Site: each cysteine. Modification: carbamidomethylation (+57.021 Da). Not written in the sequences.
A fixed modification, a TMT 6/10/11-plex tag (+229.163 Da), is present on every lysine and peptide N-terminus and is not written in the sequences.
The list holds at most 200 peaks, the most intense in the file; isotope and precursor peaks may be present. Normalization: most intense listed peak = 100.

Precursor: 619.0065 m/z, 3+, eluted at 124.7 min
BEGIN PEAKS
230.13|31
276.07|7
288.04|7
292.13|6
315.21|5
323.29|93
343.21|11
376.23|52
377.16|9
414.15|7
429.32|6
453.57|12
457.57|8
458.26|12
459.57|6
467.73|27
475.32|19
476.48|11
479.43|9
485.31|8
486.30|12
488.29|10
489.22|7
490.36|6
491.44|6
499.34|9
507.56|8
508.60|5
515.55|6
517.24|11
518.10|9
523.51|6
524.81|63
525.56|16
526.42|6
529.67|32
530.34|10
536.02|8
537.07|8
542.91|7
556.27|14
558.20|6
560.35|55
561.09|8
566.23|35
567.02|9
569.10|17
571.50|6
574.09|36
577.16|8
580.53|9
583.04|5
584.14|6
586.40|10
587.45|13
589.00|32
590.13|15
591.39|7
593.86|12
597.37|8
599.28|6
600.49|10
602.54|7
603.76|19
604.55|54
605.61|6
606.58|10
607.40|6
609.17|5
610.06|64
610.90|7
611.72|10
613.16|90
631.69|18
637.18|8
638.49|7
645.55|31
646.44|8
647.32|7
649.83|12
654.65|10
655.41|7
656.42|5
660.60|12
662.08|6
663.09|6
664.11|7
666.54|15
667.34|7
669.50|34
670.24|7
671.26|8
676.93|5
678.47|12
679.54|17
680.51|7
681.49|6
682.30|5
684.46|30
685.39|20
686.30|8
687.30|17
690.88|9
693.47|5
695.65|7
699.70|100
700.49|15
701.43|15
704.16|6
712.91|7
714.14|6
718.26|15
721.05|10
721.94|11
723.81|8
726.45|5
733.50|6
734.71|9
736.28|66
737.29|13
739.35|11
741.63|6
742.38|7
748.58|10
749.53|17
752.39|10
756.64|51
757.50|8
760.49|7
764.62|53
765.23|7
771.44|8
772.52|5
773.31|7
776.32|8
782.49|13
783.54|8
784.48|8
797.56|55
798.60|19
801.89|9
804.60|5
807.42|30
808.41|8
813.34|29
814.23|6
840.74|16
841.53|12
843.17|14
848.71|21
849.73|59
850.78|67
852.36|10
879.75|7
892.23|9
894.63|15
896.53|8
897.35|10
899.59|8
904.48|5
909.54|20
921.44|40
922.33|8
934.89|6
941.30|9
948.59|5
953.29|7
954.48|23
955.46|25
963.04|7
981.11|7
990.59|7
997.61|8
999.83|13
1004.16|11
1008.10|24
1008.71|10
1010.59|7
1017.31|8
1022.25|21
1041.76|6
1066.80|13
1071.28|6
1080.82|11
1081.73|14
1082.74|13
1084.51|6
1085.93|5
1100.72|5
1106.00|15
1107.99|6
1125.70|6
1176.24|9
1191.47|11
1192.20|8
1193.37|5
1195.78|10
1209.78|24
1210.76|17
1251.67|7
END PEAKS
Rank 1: LDILIHNAGISSCGR
Confidence: 0.99
Also possible: n/a
Modifications: only the fixed ones
Elemental formula: C76[13C]4H136N23[15N]O24S
Intensity explained: 25%
Protein match: Dehydrogenase/reductase SDR family member 13 (DHRS13, Q6UX07)
Species: Homo sapiens
Measured neutral mass: 1853.998 Da
Peak identities:
343.21  b(1)
458.26  b(2)
524.81  b(7)++
529.67  y(10)++
560.35  b(8)++
566.23  y(5)
586.40  y(11)++
589.00  b(9)++
613.16  parent-H2O+++
645.55  b(10)++
684.46  b(4)
699.70  y(13)++
736.28  y(7)
737.29  y(7) M+1
797.56  b(5)
798.60  b(5) M+1
807.42  y(8)
808.41  y(8) M+1
921.44  y(9)
922.33  y(9) M+1

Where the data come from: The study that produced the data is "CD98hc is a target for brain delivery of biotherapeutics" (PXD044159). Sample organism: Homo sapiens. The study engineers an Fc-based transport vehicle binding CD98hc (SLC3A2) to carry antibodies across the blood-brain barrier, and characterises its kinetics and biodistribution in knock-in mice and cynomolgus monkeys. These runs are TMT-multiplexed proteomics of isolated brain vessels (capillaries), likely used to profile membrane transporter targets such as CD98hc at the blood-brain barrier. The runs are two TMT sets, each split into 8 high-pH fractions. Digestion was done with trypsin. The instrument in this experiment was Orbitrap Fusion; ions were fragmented by CID. Low-resolution MS/MS; allow 0.5 m/z on fragment masses.